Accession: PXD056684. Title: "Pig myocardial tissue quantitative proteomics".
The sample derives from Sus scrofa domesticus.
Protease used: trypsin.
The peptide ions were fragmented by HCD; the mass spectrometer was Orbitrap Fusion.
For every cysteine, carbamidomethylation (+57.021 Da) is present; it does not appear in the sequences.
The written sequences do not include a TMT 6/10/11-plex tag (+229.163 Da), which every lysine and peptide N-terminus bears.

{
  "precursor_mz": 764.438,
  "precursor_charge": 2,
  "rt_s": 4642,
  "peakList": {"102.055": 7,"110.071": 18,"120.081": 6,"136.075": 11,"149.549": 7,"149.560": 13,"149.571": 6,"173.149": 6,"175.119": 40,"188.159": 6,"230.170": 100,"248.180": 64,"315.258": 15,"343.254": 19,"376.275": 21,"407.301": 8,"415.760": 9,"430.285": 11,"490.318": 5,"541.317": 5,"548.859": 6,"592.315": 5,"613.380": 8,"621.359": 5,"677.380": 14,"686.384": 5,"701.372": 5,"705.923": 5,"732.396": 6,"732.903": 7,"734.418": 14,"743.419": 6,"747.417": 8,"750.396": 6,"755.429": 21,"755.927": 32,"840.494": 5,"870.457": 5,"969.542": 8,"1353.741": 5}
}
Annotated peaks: y1 (175.119), b1 (343.254), b2 (430.285), b6 (840.494), b7 (969.542), b10 (1353.741), b10++ (677.380), y4-H2O (541.317), a1 (315.258), p-H2O++ (755.429), p-NH3++ (755.927), immonium E (102.055), cleaved tag (230.170)
Sequence: LSPLAEELRDR (high, 99%)
Modified residues: only the fixed ones
Elemental formula: C63[13C]4H115N18[15N]O21
Calculated mass: 1526.8619 Da
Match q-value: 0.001
Observed mass: 1526.861 Da
Order not shown by the fragments: P3-E6, L8-D10